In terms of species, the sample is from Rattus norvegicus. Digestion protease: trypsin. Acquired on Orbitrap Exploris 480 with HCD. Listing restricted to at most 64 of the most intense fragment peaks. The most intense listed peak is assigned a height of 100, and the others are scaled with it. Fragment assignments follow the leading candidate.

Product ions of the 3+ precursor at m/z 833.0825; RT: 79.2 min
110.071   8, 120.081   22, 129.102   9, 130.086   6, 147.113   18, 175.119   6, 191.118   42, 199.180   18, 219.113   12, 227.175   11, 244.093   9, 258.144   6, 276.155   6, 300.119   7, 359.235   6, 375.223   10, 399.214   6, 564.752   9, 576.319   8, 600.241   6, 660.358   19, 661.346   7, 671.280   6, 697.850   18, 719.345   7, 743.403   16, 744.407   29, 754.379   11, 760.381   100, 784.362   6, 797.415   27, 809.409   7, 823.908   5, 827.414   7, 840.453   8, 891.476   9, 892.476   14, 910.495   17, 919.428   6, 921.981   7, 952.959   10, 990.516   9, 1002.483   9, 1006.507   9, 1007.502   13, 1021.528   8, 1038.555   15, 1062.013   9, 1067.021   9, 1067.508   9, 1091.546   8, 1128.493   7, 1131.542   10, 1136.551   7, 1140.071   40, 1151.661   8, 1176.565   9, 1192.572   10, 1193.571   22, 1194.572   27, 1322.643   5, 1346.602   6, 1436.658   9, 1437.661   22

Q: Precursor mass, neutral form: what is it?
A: 2496.226 Da, where the mass equals 3 times (m/z − 1.00728).

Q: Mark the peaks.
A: 147.113 (y1 +K); 276.155 (y2 +E); 375.223 (y3 +V); 660.358 (y6 +GLD); 797.415 (y7 +H); 399.214 (y7(2+)); 910.495 (y8 +L); 1038.555 (y9 +Q); 1151.661 (y10 +I); 576.319 (y10(2+)); 840.453 (y15(2+)); 921.981 (y16(2+) +Y); 990.516 (y17(2+) +H); 1091.546 (y19(2+) +SD); 1140.071 (y20(2+) +P); 760.381 (y20(3+)); 809.409 (y21(3+) +F); 219.113 (b2 +AF); 1002.483 (b9); 1346.602 (b12 +ESQ); 1062.013 (b19(2+)); 129.102 (y1-18); 130.086 (y1-17); 258.144 (y2-18); 892.476 (y8-18); 1021.528 (y9-17); 1131.542 (y20-17(2+)); 191.118 (a2); 827.414 (precursor-17(3+)); 300.119 (int. PSD); 600.241 (int. PSDHY); 671.280 (int. PSDHYA); 110.071 (immonium H); 120.081 (immonium F)

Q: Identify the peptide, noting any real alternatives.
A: AFPSDHYAIESQIQLHGLDVEK - near certain